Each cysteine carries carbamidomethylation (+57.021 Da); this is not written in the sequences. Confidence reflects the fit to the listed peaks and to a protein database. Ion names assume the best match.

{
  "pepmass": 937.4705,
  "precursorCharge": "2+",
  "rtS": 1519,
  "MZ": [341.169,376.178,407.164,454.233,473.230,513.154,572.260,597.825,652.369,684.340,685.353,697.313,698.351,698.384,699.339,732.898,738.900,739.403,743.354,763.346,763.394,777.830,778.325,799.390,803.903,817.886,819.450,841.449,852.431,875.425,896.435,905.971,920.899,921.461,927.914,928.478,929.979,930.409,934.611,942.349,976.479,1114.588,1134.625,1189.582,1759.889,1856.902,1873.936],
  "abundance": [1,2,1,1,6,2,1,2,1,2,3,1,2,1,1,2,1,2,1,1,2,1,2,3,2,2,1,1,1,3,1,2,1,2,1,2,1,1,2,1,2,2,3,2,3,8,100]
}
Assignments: 376.178 y3 +NDK, 473.230 y4 +P, 875.425 y8, 976.479 y9 +T, 1189.582 y11 +NV, 1759.889 y16, 572.260 b5, 685.353 b6 +I, 799.390 b7 +N, 928.478 prec-H2O++
What it could be:
- NKAEEINVTIAAM[Oxidation]PNDK, high
Monoisotopic mass: 1872.9251 Da | Precursor error: +0.7 ppm | Protein: Probable periplasmic serine endoprotease DegP-like (htrA, P0C114) | Residues: 392-408

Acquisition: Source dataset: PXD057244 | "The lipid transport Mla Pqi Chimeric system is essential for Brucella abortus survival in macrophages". The sample comes from Brucella abortus. Recorded for this sample: material: cell lysate; extract: Strep-tag affinity pull-down of MpcA (MagStrep XT beads). Protease used: trypsin. Instrument: timsTOF Pro.